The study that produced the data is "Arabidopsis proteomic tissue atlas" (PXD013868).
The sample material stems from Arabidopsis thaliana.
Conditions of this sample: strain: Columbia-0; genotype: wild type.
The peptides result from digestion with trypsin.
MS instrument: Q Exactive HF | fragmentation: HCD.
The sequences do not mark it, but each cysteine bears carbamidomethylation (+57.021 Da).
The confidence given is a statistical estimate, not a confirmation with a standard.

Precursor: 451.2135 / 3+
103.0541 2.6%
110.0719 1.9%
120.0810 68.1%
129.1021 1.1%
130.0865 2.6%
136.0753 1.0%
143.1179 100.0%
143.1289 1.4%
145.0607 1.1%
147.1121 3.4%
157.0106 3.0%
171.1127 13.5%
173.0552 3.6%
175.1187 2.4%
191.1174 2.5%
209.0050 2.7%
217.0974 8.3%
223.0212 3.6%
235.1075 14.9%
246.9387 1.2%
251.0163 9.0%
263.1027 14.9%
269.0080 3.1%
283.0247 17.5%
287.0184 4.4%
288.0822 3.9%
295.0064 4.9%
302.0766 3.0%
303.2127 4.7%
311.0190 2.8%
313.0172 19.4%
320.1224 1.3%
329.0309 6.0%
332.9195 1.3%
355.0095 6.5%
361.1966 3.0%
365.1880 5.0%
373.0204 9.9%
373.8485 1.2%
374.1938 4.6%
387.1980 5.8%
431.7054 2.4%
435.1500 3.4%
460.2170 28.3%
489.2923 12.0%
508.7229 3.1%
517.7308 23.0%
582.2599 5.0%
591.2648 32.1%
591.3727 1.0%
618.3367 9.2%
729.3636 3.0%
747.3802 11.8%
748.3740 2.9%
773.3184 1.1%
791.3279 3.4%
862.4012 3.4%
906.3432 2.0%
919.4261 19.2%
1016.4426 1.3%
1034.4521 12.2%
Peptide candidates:
  GIFDGDEEWRK (prob. 0.99)
Modifications: none
Chemical formula: C60H86N16O20
Calculated mass: 1350.6204 Da
Error: -1.3 ppm
Explained intensity: 75%
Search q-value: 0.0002
Neutral mass: 1350.619 Da
Matched peaks:
143.12 → a2
120.08 → imm F
591.26 → y9^2
460.22 → y7^2
517.73 → y8^2
919.43 → y7
263.10 → int FD
235.11 → int FD-CO
171.11 → b2
1034.45 → y8
489.29 → y3
747.38 → y5
618.34 → y4
365.19 → y5-H2O^2
582.26 → y9-H2O^2
303.21 → y2
374.19 → y5^2
288.08 → int DGD
173.06 → int DG
435.15 → int FDGD
862.40 → y6
147.11 → y1
508.72 → y8-H2O^2
729.36 → y5-H2O
130.09 → y1-NH3
431.71 → y6^2
1016.44 → y8-H2O
320.12 → int FDG
129.10 → y1-H2O
145.06 → int DG-CO